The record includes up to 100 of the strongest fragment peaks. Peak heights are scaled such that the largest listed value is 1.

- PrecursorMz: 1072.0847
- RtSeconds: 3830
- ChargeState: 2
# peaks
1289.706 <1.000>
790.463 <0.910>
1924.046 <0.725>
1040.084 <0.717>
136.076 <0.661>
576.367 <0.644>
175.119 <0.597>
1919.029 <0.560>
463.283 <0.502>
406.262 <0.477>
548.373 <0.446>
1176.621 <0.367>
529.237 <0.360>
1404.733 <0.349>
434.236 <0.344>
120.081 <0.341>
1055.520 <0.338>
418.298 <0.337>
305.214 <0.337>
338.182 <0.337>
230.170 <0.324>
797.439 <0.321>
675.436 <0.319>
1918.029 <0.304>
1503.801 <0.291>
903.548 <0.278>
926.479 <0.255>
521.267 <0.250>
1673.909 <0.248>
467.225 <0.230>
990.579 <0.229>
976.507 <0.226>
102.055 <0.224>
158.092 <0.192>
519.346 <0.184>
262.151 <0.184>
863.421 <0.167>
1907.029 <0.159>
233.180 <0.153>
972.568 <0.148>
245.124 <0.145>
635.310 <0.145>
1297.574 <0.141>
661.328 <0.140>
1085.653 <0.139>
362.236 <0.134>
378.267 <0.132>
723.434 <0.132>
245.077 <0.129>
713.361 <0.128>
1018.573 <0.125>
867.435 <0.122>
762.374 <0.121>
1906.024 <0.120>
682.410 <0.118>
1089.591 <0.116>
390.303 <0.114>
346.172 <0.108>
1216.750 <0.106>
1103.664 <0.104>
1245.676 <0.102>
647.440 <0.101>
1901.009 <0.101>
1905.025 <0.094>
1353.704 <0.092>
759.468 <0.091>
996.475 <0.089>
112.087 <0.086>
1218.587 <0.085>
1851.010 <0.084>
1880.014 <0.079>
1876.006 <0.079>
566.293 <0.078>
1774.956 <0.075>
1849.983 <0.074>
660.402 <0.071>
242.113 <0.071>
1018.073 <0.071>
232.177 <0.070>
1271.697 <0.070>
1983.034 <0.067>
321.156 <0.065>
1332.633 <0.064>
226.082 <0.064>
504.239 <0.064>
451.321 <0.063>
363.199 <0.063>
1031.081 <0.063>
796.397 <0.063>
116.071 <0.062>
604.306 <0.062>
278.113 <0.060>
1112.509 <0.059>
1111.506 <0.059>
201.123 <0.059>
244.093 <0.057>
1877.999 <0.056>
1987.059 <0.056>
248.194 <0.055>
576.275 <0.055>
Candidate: [+304.2071]-TGIVDISILTTGM[+15.9949]SATSR - 99%
Modifications: a TMTpro tag on the N-terminus and oxidation on M13; Mass error: +1.0 ppm; Matched intensity: 53%; Bond coverage: 14 of 17; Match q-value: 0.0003; Source protein: DNA replication licensing factor MCM4 (MCM4, P33991); Taxon: Homo sapiens; Order not fixed by the main ion series: T10-M13
Marked peaks: 112.087 imm(R-NH3); 158.092 y1-NH3; 175.119 y1; 245.124 y2-NH3; 262.151 y2; 305.214 whole tag; 346.172 y3-NH3; 363.199 y3; 378.267 a1; 406.262 b1; 434.236 y4; 463.283 b2; 504.239 y5-NH3; 521.267 y5; 548.373 a3; 576.367 b3; 604.306 y6-CH4SO; 647.440 a4; 661.328 y7-CH4SO; 675.436 b4; 762.374 y8-CH4SO; 790.463 b5; 863.421 y9-CH4SO; 903.548 b6; 972.568 b7-H2O; 976.507 y10-CH4SO; 990.579 b7; 1040.084 p-CH4SO^2; 1085.653 b8-H2O; 1089.591 y11-CH4SO; 1103.664 b8; 1176.621 y12-CH4SO; 1216.750 b9; 1289.706 y13-CH4SO; 1353.704 y13; 1404.733 y14-CH4SO; 1503.801 y15-CH4SO; 1673.909 y17-CH4SO

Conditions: The sample analysed here came from Homo sapiens. Recorded for this sample: strain: PC3; fraction: 18. Proteolysis: trypsin. Recorded with HCD fragmentation (instrument: Q Exactive).